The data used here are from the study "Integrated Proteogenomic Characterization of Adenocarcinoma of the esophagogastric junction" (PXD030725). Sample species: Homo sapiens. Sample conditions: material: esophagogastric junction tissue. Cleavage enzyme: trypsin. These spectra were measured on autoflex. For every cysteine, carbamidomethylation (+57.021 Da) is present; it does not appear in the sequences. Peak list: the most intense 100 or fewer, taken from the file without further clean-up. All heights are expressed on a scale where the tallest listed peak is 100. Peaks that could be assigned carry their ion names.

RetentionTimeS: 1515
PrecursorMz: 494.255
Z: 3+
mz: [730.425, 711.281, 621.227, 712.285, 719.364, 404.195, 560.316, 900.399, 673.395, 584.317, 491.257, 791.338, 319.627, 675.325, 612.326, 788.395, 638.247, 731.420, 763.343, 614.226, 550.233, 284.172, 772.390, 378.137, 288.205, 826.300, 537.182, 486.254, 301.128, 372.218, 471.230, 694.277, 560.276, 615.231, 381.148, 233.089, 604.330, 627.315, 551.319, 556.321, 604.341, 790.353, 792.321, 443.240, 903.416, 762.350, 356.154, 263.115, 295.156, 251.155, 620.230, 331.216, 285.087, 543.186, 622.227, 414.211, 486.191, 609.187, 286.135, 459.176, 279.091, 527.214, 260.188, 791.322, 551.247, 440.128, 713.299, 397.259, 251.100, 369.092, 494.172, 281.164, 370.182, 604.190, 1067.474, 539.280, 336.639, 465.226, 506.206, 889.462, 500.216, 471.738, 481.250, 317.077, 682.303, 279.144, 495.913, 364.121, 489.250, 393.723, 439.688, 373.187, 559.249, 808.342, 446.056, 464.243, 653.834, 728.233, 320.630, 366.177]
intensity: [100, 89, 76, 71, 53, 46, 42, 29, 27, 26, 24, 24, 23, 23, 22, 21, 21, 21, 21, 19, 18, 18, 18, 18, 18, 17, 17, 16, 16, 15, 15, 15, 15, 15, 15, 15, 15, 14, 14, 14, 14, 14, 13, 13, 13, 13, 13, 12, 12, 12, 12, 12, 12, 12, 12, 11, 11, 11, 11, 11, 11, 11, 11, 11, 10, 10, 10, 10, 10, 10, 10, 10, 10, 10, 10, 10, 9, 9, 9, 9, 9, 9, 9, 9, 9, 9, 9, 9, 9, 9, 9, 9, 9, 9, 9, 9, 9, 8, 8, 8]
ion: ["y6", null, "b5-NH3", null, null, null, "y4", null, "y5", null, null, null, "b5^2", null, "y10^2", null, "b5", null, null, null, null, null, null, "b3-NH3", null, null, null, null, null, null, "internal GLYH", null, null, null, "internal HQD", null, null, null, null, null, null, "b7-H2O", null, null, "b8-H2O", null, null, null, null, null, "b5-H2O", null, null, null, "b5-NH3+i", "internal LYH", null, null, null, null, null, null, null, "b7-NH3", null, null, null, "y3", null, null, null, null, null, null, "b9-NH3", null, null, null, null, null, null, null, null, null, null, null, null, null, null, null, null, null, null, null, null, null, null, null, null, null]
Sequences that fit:
1. QEHQDLGLYHLK 99%
Mods: none; Explained intensity: 26%; Bonds covered: 6 of 11; Protein match: Baculoviral IAP repeat-containing protein 1 (NAIP, Q13075); Location: 765-776; Observed mass: 1479.743 Da; Order taken from the database: Q1-E2, H3-D5, H10-K12